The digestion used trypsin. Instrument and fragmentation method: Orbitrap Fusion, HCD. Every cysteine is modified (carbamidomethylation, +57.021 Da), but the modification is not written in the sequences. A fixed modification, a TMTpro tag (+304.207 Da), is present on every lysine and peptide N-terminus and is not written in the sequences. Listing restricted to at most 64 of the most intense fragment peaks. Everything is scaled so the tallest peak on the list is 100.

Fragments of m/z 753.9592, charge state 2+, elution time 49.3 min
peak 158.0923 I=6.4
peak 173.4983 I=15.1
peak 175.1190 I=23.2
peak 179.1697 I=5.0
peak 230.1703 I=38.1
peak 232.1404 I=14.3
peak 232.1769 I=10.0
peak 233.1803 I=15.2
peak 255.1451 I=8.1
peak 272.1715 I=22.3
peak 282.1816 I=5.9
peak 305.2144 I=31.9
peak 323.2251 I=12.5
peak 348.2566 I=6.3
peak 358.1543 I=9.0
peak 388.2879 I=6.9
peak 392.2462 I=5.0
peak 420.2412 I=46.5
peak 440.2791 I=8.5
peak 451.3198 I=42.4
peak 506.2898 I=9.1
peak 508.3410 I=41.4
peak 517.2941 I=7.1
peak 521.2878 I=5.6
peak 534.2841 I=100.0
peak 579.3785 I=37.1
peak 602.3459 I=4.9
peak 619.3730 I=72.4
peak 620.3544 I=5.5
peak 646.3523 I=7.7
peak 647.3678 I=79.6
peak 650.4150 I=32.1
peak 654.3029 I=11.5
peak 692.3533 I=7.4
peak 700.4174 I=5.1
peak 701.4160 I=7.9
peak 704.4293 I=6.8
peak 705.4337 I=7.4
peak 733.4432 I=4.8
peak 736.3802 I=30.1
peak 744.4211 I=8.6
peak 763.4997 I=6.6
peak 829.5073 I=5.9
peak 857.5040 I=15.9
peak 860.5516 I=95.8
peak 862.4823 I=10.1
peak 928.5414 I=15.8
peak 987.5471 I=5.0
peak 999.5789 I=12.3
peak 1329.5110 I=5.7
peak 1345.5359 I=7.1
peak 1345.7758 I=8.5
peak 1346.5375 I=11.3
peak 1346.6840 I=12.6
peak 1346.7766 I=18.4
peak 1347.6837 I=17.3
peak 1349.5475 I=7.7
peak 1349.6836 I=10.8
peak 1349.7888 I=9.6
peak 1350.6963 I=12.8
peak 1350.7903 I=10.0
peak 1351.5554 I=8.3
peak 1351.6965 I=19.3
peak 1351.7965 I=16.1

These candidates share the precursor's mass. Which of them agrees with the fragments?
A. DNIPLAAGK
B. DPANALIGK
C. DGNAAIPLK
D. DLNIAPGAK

A, peptide DNIPLAAGK. Matches (b and y ions) = 13 for A, 5 for B, 2 for C and 6 for D.

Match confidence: 99%
Interpreted peaks: 282.1816 [int PLA], 305.2144 [whole tag], 392.2462 [a_1+], 420.2412 [b_1+], 451.3198 [y_1+], 506.2898 [a_2+], 508.3410 [y_2+], 534.2841 [b_2+], 579.3785 [y_3+], 619.3730 [a_3+], 647.3678 [b_3+], 650.4150 [y_4+], 744.4211 [b_4+], 763.4997 [y_5+], 829.5073 [a_5+], 857.5040 [b_5+], 860.5516 [y_6+], 928.5414 [b_6+], 999.5789 [b_7+]